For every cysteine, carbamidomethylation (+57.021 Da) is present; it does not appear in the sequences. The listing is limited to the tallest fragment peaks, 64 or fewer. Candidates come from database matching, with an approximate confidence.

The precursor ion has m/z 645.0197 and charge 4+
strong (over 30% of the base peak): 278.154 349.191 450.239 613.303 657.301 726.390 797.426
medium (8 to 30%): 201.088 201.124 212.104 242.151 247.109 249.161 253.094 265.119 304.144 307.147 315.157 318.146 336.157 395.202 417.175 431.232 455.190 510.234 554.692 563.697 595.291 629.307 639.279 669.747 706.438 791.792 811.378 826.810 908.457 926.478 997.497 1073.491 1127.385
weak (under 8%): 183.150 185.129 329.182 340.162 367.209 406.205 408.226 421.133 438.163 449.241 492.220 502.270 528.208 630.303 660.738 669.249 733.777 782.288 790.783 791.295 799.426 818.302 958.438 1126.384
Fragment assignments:
internal-AL 185.129
internal-AE 201.088
internal-SI 201.124
internal-PN 212.104
internal-YT-H2O 247.109
internal-HD 253.094
internal-YT 265.119
y2 278.154
internal-YTA-H2O 318.146
internal-YTA 336.157
internal-PNQ 340.162
y3 349.191
a4 367.209
b4 395.202
internal-DFPG 417.175
internal-ALYT 449.241
y4 450.239
internal-PNQD 455.190
b5-H2O 492.220
b5 510.234
b10-H2O 2+ 554.692
b10 2+ 563.697
y5-H2O 595.291
y5 613.303
a6 629.307
b6-H2O 639.279
b6 657.301
b12-NH3 2+ 660.738
b12 2+ 669.249
y6 726.390
b14 2+ 790.783
y7 797.426
b8 811.378
y8-H2O 908.457
y8 926.478
b9 958.438
y9 997.497
b10 1126.384
b10 isotope 1127.385
Candidate sequences:
1. GSIHDFPGFDPNQDAEALYTAMK + an iron(III) ion in place of three protons (+52.911 Da) (site open), probability 0.90
Organism: Homo sapiens
Measured neutral mass: 2576.050 Da

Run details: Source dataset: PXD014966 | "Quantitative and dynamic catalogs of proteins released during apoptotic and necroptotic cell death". In terms of species, the sample is from Homo sapiens. Conditions of this sample: time: 3 h; method: label-free. Peptides were generated by digestion with trypsin. Fragmentation method: HCD.